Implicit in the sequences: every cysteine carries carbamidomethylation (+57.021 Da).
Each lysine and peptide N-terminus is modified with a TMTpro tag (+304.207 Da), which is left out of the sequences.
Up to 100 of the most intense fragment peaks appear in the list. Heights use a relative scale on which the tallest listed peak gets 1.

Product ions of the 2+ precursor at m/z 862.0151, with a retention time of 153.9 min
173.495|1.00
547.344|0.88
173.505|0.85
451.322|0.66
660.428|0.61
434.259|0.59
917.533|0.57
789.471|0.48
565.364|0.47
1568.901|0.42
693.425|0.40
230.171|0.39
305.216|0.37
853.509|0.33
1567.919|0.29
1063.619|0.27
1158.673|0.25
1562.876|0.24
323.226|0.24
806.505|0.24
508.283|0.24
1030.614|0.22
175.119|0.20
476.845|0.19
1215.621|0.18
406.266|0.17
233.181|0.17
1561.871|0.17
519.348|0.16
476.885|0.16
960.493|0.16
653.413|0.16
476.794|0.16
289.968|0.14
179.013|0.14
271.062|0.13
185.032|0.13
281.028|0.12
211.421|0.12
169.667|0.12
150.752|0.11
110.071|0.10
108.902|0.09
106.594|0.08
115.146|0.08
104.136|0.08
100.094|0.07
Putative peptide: ELIEQLQNK (confidence 98%)
PTMs: only the fixed ones
Bond coverage: 8 of 8
Interpreted peaks: 305.22 [cleaved tag], 406.27 [a1], 434.26 [b1], 451.32 [y1], 519.35 [a2], 547.34 [b2], 565.36 [y2], 660.43 [b3], 693.43 [y3], 789.47 [b4], 806.51 [y4], 853.51 [precursor-NH3^2+], 917.53 [b5], 1030.61 [b6], 1063.62 [y6], 1158.67 [b7]

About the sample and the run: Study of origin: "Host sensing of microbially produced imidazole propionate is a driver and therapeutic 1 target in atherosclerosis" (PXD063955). The sample was taken from Mus musculus. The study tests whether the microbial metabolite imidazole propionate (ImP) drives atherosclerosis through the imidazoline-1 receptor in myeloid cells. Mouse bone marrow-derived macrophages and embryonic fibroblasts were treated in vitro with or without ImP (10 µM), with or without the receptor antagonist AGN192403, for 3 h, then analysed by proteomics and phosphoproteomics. Cells lysed in 2% SDS/TCEP buffer with protease and phosphatase inhibitors, boiled, clarified; protein digested and analysed by LC-MS/MS on an Orbitrap Fusion, likely isobaric-labelled multiplexes with peptide fractions. Peptides were generated by digestion with trypsin. Instrument: Orbitrap Fusion (fragmentation by HCD).